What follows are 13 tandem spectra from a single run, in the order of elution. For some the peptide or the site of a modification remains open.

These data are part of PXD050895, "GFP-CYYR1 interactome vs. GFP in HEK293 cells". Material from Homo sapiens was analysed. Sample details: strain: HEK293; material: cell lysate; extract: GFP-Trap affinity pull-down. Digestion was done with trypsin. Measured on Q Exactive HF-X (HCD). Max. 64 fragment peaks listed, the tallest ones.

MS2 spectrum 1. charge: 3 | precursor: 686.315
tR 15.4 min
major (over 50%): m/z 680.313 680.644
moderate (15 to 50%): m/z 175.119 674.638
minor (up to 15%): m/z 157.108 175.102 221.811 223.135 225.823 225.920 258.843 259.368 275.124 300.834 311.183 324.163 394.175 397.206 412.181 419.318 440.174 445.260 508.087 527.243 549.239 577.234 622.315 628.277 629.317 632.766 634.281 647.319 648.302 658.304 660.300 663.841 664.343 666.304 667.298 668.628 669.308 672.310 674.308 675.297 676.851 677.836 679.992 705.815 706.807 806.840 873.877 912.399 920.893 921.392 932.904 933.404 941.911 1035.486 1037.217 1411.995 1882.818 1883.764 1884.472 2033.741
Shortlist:
#1 GPRPGRGDMEQNDSDNRR: 0.90
Explained intensity: 55%
Explained peaks:
mz,ion
680.64,precursor-17^3
680.31,precursor-18^3
175.12,y1
806.84,b15^2
705.82,b13^2
397.21,b8^2
941.91,b17^2
445.26,y3
324.16,y5^2
311.18,b3
632.77,y10^2
1882.82,b17
648.30,b12^2
157.11,y1-18
527.24,b10^2
223.14,y3^2
933.40,b17-17^2
873.88,y15^2
629.32,y5-18
647.32,y5
1035.49,b10-18
932.90,b17-18^2

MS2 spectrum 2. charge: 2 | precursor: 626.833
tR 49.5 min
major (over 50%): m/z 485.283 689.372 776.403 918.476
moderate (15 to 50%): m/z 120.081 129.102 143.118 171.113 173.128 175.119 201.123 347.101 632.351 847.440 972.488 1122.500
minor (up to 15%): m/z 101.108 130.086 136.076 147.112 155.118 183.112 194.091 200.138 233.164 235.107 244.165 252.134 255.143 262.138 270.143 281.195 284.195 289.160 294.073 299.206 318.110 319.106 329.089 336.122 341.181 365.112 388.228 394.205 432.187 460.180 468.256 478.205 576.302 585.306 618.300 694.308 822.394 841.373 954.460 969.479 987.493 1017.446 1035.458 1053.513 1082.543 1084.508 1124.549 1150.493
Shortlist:
#1 KAVLFCLSEDK: 0.90
Explained intensity: 15%
Explained peaks:
mz,ion
129.10,y1-18
120.08,F immonium
841.37,y7
954.46,y8
1053.51,y9
147.11,y1
262.14,y2
1124.55,y10
183.11,b2-17
200.14,b2
694.31,y6
130.09,y1-17
478.21,y4
101.11,a1
299.21,b3
281.20,b3-18
388.23,b7^2

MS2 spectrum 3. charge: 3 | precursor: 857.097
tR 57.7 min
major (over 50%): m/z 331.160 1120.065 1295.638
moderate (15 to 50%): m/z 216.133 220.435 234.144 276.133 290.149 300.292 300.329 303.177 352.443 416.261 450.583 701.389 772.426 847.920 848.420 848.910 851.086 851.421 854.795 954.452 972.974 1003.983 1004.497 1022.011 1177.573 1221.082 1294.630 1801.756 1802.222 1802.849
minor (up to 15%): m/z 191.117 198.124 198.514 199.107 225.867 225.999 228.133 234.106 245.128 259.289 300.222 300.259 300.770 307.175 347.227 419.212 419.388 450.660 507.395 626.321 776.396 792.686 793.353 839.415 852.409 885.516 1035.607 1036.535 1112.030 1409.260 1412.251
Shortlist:
#1 KSDPVVSYRETVSEESNVLCLSK: 0.90
Explained intensity: 33%
Explained peaks:
mz,ion
1120.07,y20^2
331.16,b3
851.42,precursor-17^3
234.14,y2
1221.08,y22^2
1177.57,y21^2
1022.01,y18^2
1003.98,b18^2
216.13,b2
954.45,b17^2
851.09,precursor-18^3
1112.03,b20^2
347.23,y3
198.12,b2-18
199.11,b2-17

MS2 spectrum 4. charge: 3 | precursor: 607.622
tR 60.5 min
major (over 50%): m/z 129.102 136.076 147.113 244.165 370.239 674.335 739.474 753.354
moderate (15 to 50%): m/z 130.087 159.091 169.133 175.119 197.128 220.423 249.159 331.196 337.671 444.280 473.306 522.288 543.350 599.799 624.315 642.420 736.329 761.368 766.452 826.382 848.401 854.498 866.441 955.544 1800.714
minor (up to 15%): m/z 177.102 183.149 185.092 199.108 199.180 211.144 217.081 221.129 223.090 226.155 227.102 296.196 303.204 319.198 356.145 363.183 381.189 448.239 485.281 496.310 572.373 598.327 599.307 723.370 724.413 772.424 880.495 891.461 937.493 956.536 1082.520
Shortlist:
#1 SKGFGFVCFSSPEEATK: 0.99
Explained intensity: 28%
Explained peaks:
mz,ion
129.10,y1-18
674.34,y6
147.11,y1
848.40,y8
337.67,y6^2
130.09,y1-17
761.37,y7
624.32,b6
381.19,y7^2
356.15,int. PEE
448.24,y4
199.11,b2-17
319.20,y3
Probable second peptide in the scan: KYEQGFITDPVVLSPK (3+), giving y2 244.17, y3 331.20, y4 444.28, y5 543.35, y6 642.42, y7 739.47, b6 753.35, y8 854.50, b7 866.44, y9 955.54, b9 1082.52

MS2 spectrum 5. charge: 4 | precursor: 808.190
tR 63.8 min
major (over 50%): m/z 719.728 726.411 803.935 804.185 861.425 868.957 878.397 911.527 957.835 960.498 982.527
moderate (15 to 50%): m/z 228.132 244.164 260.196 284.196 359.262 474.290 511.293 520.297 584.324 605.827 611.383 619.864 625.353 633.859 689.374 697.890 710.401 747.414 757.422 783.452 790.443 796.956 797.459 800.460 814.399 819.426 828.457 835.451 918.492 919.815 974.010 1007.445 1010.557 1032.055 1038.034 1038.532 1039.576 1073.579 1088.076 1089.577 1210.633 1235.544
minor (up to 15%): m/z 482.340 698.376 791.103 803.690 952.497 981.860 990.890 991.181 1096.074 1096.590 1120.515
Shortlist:
#1 LRVLEDGKQQVQVVGLQEHLVNSADDVIK: 0.99
Explained intensity: 72%
Explained peaks:
mz,ion
960.50,y9
804.19,precursor-17^4+i
957.84,b26^3
803.94,precursor-17^4
719.73,b19^3
726.41,b6
982.53,y18^2
861.43,y8
868.96,y16^2
911.53,b8
689.37,b12-17^2
918.49,y17^2
633.86,b11^2
819.43,y15^2
974.01,y18-17^2
747.41,b13^2
1010.56,b18^2
1073.58,y10
260.20,y2
584.32,b10^2
757.42,b20^3
611.38,b5
1032.06,y19^2
797.46,b14^2+i
835.45,y23^3
520.30,b9^2
796.96,b14^2
790.44,b21^3
474.29,y4
511.29,b9-18^2
359.26,y3
697.89,b12^2
228.13,int. QV
1210.63,y11
1039.58,b9
605.83,y11^2
828.46,b22^3
803.69,precursor-18^4
1096.07,y20^2
482.34,b4

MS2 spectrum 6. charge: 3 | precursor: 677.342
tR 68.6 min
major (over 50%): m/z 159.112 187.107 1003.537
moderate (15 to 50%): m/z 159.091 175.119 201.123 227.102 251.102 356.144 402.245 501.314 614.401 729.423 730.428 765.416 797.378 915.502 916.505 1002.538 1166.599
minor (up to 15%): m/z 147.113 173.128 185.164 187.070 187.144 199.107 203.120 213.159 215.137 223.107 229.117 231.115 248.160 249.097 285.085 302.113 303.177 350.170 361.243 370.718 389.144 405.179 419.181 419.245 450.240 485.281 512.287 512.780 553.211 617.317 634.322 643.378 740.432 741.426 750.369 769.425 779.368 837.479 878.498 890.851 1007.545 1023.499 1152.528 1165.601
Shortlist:
#1 GETKAFYPEEISSMVLTK: 0.90
Explained intensity: 13%
Explained peaks:
mz,ion
765.42,y7
797.38,b7
878.50,y8
147.11,y1
1152.53,b10
248.16,y2
361.24,y3
1007.55,y9
634.32,b6
187.07,b2
779.37,b7-18
617.32,y11^2
Probable second peptide in the scan: SVYSWDIVVQR (2+), giving y1 175.12, b2 187.11, y2 303.18, b3 350.17, y3 402.25, y4 501.31, y5 614.40, y6 729.42, y7 915.50, y8 1002.54, y9 1165.60

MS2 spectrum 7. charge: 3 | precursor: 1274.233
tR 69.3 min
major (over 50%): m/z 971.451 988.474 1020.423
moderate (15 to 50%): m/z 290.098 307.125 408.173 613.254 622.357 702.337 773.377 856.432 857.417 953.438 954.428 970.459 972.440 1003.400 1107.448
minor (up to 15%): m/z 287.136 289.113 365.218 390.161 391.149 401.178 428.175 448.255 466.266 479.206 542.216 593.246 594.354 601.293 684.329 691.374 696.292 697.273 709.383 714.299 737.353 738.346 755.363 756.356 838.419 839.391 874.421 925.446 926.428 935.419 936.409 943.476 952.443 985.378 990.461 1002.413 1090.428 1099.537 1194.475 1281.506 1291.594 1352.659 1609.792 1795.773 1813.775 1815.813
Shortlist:
#1 SLTGQNTATNPPGLTGVSFSSSSSSSSSSSPSNENATSNS: 0.90
Explained intensity: 65%
Explained peaks:
mz,ion
1020.42,y10
988.47,b10
971.45,b10-17
970.46,b10-18
1107.45,y11
856.43,b9-18
1003.40,y10-17
408.17,y4
307.13,y3
613.25,int. PSNENA
290.10,y3-17
773.38,b8
702.34,b7
874.42,b9
1002.41,y10-18
466.27,int. PPGLT
593.25,y6
756.36,b8-17
755.36,b8-18
428.18,int. PSNE
289.11,y3-18
287.14,int. TGQ
1609.79,b17
1194.48,y12
365.22,int. PPGL
684.33,b7-18
1352.66,b14
542.22,int. PSNEN
601.29,b6
1090.43,y11-17
479.21,y5
401.18,int. TGQN
391.15,y4-17
390.16,y4-18
1281.51,y13

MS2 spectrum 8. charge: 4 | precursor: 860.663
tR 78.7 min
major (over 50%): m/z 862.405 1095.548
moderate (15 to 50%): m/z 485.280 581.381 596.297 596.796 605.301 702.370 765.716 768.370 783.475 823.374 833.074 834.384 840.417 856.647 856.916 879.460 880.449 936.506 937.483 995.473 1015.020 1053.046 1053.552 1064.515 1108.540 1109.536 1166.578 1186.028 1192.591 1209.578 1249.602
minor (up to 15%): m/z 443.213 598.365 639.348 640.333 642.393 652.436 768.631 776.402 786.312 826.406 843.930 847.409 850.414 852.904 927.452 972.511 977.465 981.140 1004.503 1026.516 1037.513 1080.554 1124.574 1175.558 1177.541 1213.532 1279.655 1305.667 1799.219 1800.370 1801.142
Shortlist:
#1 GGGPGEPGPPRAPYTGYSPYGSELPATAAFSAFGR: 0.60
#2 anything else: 0.40
Explained peaks:
mz,ion
1095.55,y11
1109.54,b13-18
927.45,y9
826.41,y8

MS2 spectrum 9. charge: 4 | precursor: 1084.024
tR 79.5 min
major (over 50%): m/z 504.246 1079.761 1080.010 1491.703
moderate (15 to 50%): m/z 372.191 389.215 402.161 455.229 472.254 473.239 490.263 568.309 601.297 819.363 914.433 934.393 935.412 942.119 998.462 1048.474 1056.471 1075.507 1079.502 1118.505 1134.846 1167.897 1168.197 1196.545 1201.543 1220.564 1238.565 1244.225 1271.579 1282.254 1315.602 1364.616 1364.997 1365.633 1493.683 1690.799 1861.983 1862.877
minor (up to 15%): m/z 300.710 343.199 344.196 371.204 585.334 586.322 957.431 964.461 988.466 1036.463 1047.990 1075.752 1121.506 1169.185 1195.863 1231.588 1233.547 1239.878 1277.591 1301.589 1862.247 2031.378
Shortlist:
#1 QLFTLQTVNSNGTSDRTTSPEEVHAQPYIAIDWEPEMK: 0.90
Explained intensity: 49%
Explained peaks:
mz,ion
504.25,y4
1080.01,precursor-17^4+i
1491.70,y12
1079.76,precursor-17^4
1201.54,y32^3
473.24,b4-17
1244.23,y33^3
819.36,y6
389.22,b3
1134.85,y30^3
1364.62,y36^3
1079.50,precursor-18^4
490.26,b4
914.43,y15^2
372.19,b3-17
1315.60,y35^3
472.25,b4-18
934.39,y7
1118.51,y9
1690.80,y14
1277.59,y22-17^2
586.32,b5-17
1231.59,y10
371.20,b3-18
585.33,b5-18

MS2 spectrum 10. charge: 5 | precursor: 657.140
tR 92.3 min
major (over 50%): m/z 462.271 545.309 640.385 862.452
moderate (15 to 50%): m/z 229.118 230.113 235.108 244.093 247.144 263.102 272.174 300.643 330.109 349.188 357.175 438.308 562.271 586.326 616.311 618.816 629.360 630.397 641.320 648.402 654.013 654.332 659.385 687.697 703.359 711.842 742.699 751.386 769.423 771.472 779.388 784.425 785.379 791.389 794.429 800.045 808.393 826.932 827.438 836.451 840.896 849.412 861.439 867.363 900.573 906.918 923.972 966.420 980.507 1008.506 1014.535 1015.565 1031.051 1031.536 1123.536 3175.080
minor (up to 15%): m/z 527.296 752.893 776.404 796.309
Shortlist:
#1 GYKIPVIENLGATLDQFDAIDFSDNEIRK: 0.90
Explained intensity: 36%
Explained peaks:
mz,ion
462.27,b4
640.39,b6-18
562.27,y9^2
654.33,y11^2
438.31,int. KIPV
861.44,y7
1123.54,y9
785.38,y13^2
711.84,y12^2
659.39,y5
906.92,y15^2
349.19,b3
1008.51,y8
771.47,b7
840.90,y14-17^2
1014.54,b19-18^2
784.43,b15-17^2
849.41,y14^2
357.18,int. IEN
618.82,y10^2
230.11,int. GAT

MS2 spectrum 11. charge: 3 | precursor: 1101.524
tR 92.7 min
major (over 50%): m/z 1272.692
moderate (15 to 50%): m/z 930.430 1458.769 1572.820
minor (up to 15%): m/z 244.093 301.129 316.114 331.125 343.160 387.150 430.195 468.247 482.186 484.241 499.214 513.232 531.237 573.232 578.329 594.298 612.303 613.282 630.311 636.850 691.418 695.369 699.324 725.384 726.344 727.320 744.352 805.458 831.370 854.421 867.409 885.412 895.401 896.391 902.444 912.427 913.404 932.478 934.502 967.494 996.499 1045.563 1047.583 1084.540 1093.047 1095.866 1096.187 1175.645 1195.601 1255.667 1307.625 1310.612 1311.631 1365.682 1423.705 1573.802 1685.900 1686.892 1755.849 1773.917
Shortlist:
#1 DAEAWFNEKSKELTTEIDNNIEQISSYK: 0.90
Explained intensity: 15%
Explained peaks:
mz,ion
387.15,b4
1310.61,y11
316.11,b3
484.24,y4
854.42,y7
1423.71,y12
1195.60,y10
996.50,y25^3
867.41,b15-17^2
1095.87,precursor-17^3
1365.68,y23^2
573.23,b5
725.38,y6
967.49,y8
Probable second peptide in the scan: VNESSLNWPQLENIGNFIK (2+), giving b3 343.16, b4 430.20, y5 578.33, b6 630.31, y6 691.42, b7 744.35, y7 805.46, b8 930.43, y8 934.50, y9 1047.58, y10 1175.65, y11 1272.69, y12 1458.77, y13 1572.82, y14 1685.90

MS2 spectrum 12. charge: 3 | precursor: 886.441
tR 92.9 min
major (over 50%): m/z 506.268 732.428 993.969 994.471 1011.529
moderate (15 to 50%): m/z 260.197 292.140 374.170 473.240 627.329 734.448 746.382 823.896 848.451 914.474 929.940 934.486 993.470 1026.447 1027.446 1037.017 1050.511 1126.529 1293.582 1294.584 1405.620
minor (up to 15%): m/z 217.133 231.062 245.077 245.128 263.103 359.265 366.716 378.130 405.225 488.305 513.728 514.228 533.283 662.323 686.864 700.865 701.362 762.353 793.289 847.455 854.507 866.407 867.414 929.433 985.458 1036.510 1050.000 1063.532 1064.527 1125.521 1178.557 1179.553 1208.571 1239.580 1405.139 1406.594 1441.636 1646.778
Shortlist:
#1 KLGIDDLVHFDFMDPPAPETLMR: 0.90
Explained intensity: 26%
Explained peaks:
mz,ion
1011.53,y9
506.27,y9^2
823.90,b14^2
627.33,b11^2
914.47,y8
746.38,y6
701.36,b12^2+i
1646.78,b14
700.87,b12^2
1239.58,y11-18
854.51,b8
1208.57,y21^2

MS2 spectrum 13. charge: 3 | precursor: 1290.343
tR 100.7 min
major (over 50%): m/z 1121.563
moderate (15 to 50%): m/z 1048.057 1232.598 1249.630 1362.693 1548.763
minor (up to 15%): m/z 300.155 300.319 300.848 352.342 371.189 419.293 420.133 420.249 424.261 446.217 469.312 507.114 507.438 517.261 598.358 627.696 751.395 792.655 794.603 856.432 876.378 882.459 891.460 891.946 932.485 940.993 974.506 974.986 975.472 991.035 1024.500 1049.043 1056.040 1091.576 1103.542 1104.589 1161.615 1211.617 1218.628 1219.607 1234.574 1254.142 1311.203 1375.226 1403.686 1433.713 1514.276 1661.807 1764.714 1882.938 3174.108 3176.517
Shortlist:
#1 STSIQSFKDKTISSSLAVVDLIDAIQPGCINYDLVK: 0.90
Explained intensity: 58%
Explained peaks:
mz,ion
1121.56,y10
1232.60,y11-17
1048.06,b20^2
1249.63,y11
1548.76,y14
1362.69,y12
1104.59,b21^2
1218.63,b23^2
1433.71,y13
891.46,b17^2
940.99,b18^2
1024.50,y9
751.40,y6
1254.14,b24^2
1882.94,y35-17^2
932.49,b18-17^2
371.19,b4-18
1103.54,y10-18
517.26,b5
882.46,b17-18^2
300.16,int. IDA